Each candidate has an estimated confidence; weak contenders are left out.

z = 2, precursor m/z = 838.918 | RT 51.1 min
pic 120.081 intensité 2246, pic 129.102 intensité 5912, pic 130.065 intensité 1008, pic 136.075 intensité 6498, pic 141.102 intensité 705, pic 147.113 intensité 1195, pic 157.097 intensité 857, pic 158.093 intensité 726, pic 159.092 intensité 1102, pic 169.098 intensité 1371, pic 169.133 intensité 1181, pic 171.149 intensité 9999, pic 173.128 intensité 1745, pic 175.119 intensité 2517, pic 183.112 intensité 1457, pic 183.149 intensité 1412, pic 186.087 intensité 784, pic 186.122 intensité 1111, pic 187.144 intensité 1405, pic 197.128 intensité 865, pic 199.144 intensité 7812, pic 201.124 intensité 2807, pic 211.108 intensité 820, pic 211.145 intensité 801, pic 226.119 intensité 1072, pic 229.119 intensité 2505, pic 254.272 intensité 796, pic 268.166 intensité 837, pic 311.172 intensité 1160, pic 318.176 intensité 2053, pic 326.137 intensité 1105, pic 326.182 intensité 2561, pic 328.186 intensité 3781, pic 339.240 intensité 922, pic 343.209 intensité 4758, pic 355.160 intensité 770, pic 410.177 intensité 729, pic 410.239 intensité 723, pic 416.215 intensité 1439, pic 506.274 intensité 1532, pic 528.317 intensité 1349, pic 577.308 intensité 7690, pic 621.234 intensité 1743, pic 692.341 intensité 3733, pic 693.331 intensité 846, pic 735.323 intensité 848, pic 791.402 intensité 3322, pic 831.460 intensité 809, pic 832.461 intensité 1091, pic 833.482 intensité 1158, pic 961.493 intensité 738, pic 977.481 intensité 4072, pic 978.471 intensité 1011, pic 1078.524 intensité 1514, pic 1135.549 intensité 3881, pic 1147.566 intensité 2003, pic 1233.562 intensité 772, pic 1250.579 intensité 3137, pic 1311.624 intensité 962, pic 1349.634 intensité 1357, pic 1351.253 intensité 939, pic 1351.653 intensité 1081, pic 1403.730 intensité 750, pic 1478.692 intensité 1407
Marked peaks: 136.075 = Y immonium; 141.102 = internal PA-CO; 158.093 = y1-NH3; 159.092 = W immonium; 169.098 = internal PA; 171.149 = a2; 175.119 = y1; 199.144 = b2; 201.124 = internal VE-CO; 211.108 = internal VE-H2O; 229.119 = internal VE; 326.182 = y3-NH3; 328.186 = b3; 343.209 = y3; 506.274 = y4; 577.308 = y5; 692.341 = y6; 791.402 = y7; 977.481 = y8; 1078.524 = y9; 1135.549 = y10; 1233.562 = y11-NH3; 1250.579 = y11; 1349.634 = y12; 1478.692 = y13
Proposed peptide: VVEVDGTWVDAYPAR (high, 99%)
Mods: none
Elemental formula: C76H113N19O24
Calculated monoisotopic mass: 1675.8206 Da
Bonds covered: 12 of 14
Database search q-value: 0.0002
Neutral mass: 1675.821 Da
Peptide ends: one end was not made by the enzyme
Order not fixed by the main ion series: P13-A14

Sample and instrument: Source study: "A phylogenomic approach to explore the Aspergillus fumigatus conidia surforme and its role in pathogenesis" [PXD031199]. The sample: material: conidial surface peptides (trypsin shaving); medium: potato dextrose agar. The digest was prepared with trypsin. The spectra were recorded on Q Exactive HF.